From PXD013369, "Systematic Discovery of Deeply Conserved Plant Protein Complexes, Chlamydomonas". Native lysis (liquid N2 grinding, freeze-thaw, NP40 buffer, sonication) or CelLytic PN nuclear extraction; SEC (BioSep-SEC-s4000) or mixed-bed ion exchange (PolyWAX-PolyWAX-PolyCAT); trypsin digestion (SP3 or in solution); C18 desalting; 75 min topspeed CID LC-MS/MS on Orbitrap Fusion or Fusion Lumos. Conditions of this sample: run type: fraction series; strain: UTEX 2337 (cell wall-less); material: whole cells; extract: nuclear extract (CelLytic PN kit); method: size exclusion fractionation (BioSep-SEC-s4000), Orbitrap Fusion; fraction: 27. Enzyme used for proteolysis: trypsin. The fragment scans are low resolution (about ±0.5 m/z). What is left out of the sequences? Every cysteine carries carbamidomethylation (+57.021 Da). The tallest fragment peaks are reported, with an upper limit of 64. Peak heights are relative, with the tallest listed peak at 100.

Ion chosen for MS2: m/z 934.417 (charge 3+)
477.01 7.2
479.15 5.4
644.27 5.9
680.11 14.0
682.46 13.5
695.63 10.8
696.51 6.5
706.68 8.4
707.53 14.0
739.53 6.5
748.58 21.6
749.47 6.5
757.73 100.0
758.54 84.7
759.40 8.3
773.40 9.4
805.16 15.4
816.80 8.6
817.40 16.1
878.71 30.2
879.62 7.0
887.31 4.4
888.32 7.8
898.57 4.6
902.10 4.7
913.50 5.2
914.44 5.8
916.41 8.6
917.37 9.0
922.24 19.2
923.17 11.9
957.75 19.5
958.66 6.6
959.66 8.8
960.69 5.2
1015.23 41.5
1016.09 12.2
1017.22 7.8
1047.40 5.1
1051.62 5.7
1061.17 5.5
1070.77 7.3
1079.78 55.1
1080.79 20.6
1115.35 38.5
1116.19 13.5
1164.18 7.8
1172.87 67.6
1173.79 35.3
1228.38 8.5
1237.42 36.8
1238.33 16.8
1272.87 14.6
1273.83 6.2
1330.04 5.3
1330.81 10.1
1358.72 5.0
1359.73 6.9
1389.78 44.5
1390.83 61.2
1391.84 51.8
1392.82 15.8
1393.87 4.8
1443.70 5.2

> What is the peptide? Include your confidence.
AADAEDAEDASFLHPSSSSCAPELAPR (99%)

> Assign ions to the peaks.
1172.87 y(22)^2
1079.78 y(20)^2
1015.23 y(19)^2
1115.35 y(21)^2
1237.42 y(23)^2
878.71 y(16)^2
748.58 y(14)^2
957.75 y(18)^2
922.24 y(17)^2
805.16 y(15)^2
1272.87 y(24)^2
680.11 y(13)^2
682.46 y(6)
773.40 b(8)
888.32 b(9)
739.53 y(14)-H2O^2
644.27 b(7)
1330.04 y(25)^2
913.50 y(8)
1443.70 b(14)
1358.72 y(13)
887.31 y(25)^3

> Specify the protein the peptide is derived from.
RAP domain-containing protein (CHLRE_02g109050v5, A0A2K3E2S5), residues 515 to 541.